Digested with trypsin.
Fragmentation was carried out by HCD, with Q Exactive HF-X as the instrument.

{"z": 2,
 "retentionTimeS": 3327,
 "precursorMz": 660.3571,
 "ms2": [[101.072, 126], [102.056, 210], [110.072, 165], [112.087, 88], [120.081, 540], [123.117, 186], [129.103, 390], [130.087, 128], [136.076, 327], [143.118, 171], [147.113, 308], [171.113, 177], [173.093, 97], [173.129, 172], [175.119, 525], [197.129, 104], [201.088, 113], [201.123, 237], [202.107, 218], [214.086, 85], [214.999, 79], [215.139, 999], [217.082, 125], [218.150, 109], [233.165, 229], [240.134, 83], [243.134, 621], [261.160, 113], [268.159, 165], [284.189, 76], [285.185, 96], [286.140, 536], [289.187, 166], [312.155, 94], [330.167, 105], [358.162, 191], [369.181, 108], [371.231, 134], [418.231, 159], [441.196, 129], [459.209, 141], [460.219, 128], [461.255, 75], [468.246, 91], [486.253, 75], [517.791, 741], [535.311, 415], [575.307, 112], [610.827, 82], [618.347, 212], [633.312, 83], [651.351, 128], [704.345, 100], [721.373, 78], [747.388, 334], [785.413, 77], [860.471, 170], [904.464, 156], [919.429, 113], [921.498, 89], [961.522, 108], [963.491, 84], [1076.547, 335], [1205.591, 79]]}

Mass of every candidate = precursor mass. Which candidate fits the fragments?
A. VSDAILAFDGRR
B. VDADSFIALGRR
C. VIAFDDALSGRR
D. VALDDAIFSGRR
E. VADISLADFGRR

Candidate E.

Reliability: very high, 99%
Peak annotations: [(112.087, "Imm-R-NH3"), (120.081, "Imm-F"), (143.118, "a2"), (171.113, "b2"), (175.119, "y1"), (286.140, "b3"), (461.255, "y8++"), (468.246, "b5-H2O"), (486.253, "b5"), (517.791, "y9++"), (535.311, "y4"), (575.307, "y10++"), (610.827, "y11++"), (633.312, "y5-NH3"), (651.351, "prec-H2O++"), (704.345, "y6-NH3"), (721.373, "y6"), (785.413, "b8"), (904.464, "y8-NH3"), (921.498, "y8")]
Further peaks fit a co-eluting peptide: LEDTLESIEAAK, 2+, precursor 659.84. Ions: y1 147.113, y2 218.150, b2 243.134, y3 289.187, b3 358.162, y4 418.231, b4 459.209, y6 618.347, y7 747.388, y8 860.471, y9 961.522, y10 1076.547, y11 1205.591